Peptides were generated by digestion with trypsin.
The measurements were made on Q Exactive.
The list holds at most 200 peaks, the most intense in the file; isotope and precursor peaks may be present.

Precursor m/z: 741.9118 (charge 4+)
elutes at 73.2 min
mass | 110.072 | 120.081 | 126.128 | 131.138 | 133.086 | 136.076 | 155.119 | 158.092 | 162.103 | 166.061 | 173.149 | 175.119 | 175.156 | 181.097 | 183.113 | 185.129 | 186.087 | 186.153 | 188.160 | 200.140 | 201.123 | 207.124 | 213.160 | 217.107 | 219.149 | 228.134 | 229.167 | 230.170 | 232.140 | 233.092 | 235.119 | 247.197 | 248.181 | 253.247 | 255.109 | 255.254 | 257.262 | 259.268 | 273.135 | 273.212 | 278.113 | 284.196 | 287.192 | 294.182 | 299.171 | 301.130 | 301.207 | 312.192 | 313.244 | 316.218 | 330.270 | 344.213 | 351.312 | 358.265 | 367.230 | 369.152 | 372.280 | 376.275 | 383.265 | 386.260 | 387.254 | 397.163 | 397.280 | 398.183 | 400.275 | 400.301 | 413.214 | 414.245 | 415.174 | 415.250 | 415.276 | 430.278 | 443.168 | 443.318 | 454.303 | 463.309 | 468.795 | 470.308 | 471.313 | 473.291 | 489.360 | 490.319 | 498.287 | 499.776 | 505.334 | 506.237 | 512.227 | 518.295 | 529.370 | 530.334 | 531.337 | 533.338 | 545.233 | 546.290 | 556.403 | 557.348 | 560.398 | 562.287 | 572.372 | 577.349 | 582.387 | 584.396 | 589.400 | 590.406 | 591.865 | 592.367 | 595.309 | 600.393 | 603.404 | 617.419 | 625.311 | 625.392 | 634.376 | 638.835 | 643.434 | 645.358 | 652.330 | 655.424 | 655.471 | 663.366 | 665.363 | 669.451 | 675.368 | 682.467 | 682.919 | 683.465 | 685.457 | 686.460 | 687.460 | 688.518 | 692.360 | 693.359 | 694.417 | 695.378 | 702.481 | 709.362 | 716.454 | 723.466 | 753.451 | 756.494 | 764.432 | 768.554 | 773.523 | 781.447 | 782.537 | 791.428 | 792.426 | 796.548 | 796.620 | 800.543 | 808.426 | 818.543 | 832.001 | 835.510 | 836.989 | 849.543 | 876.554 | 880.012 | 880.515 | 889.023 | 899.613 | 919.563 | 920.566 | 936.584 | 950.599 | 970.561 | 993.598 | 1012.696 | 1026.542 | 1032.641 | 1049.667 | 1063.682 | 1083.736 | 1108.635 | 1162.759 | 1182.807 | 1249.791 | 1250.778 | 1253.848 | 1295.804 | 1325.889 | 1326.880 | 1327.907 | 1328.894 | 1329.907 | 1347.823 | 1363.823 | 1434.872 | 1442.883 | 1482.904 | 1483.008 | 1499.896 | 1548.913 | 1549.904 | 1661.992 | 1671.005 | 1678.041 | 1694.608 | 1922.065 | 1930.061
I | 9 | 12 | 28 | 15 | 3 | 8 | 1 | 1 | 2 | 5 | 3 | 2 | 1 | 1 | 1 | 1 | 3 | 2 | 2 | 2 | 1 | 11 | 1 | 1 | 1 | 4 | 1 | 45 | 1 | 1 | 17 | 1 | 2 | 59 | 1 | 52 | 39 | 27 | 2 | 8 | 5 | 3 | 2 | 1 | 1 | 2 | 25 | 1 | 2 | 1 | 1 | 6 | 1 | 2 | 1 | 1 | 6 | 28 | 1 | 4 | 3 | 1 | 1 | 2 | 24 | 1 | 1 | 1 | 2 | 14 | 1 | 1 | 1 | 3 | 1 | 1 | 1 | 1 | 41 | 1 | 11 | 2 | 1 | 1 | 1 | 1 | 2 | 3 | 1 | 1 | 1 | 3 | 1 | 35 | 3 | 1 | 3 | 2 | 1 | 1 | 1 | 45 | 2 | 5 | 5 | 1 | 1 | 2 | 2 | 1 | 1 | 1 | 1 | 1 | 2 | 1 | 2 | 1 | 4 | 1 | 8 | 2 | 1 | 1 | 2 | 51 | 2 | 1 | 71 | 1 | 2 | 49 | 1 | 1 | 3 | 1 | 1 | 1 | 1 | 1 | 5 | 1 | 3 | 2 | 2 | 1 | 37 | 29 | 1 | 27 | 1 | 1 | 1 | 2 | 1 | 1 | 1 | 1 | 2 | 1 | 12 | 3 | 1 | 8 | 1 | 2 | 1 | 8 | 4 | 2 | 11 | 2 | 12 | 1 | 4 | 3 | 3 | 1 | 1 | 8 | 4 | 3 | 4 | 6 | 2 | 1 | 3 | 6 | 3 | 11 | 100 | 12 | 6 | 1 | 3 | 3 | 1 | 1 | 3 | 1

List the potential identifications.
[TMT6plex]-NAMFVPHYNLNANSIIYALK[TMT6plex]GR [99%]

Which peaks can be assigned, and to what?
175.12 y1 +R; 232.14 y2 +G; 589.40 y3 +K[TMT6plex]; 702.48 y4 +L; 773.52 y5 +A; 936.58 y6 +Y; 468.80 y6++; 1049.67 y7 +I; 1162.76 y8 +I; 1249.79 y9 +S; 625.39 y9++; 1363.82 y10 +N; 1434.87 y11 +A; 1548.91 y12 +N; 1661.99 y13 +L; 344.21 b1 +[TMT6plex]-N; 415.25 b2 +A; 546.29 b3 +M; 693.36 b4 +F; 792.43 b5 +V; 1026.54 b7 +PH; 595.31 b8++ +Y; 652.33 b9++ +N; 158.09 y1-NH3; 572.37 y3-NH3; 685.46 y4-NH3; 756.49 y5-NH3; 919.56 y6-NH3; 1032.64 y7-NH3; 880.01 y14-NH3++; 1922.07 y15-NH3; 316.22 a1; 387.25 a2; 518.30 a3; 665.36 a4; 764.43 a5; 299.17 internal LNA; 398.18 internal PHY; 413.21 internal NLNA; 415.17 internal HYN; 512.23 internal PHYN; 625.31 internal PHYNL; 110.07 imm(H); 120.08 imm(F); 136.08 imm(Y); 230.17 intact tag; 126.13 reporter ion; 131.14 reporter ion; 686.46 y4-NH3 isotope; 920.57 y6-NH3 isotope; 1549.90 y12 isotope
Further peaks fit a co-eluting peptide: [TMT6plex]-AVALVLPTLK[TMT6plex]/2 at m/z 742.01, with 376.28 y1; 400.28 b2; 471.31 b3; 489.36 y2; 584.40 b4; 590.41 y3; 683.47 b5; 687.46 y4; 796.55 b6; 800.54 y5; 899.61 y6; 1012.70 y7; 1083.74 y8; 1182.81 y9